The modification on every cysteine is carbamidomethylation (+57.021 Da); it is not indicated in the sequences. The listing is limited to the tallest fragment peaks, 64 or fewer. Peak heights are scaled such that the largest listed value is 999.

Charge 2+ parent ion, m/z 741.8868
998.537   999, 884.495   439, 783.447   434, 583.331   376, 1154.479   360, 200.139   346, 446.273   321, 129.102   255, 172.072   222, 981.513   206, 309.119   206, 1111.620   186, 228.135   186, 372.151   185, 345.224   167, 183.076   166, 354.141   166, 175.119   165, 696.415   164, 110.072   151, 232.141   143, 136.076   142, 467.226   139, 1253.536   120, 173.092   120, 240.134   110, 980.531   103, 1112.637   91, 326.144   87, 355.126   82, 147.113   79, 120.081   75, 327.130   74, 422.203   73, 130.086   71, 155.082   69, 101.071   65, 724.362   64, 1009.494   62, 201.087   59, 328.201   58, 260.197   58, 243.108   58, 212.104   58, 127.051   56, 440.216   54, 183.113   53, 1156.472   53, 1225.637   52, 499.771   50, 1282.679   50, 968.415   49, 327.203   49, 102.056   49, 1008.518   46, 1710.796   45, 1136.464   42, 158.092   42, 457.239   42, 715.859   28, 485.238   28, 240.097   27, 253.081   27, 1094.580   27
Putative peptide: EAGNINTSLHTLGR
Estimated probability: 0.99
Modified residues: none | Error: +0.3 ppm | Bonds covered: 11 of 13 | Protein: Kinesin-like protein KIF20A (KIF20A, O95235) | Residues: 426-439 | Precursor neutral mass: 1481.759 Da
Identified fragments: 175.12 y1; 232.14 y2; 345.22 y3; 446.27 y4; 583.33 y5; 696.42 y6; 783.45 y7; 884.50 y8; 998.54 y9; 499.77 y9++; 1111.62 y10; 1282.68 y12; 201.09 b2; 372.15 b4; 485.24 b5; 158.09 y1-NH3; 328.20 y3-NH3; 980.53 y9-H2O; 981.51 y9-NH3; 183.08 b2-H2O; 240.10 b3-H2O; 354.14 b4-H2O; 355.13 b4-NH3; 467.23 b5-H2O; 102.06 a1; 173.09 a2; 457.24 a5; 172.07 internal-GN; 200.14 internal-NI-CO; 228.14 internal-NI; 243.11 internal-AGN; 110.07 imm. H

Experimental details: Taxon: Homo sapiens. Experimental condition: strain: MCF7; material: whole cell lysate; extract: affinity pull-down on immobilised UNC0965 (biotinylated UNC0638). Proteolytic enzyme: trypsin. Instrument of acquisition: Q Exactive. These are deconvoluted peaks, so an ion of higher charge, the precursor included, can appear at its 1+ m/z.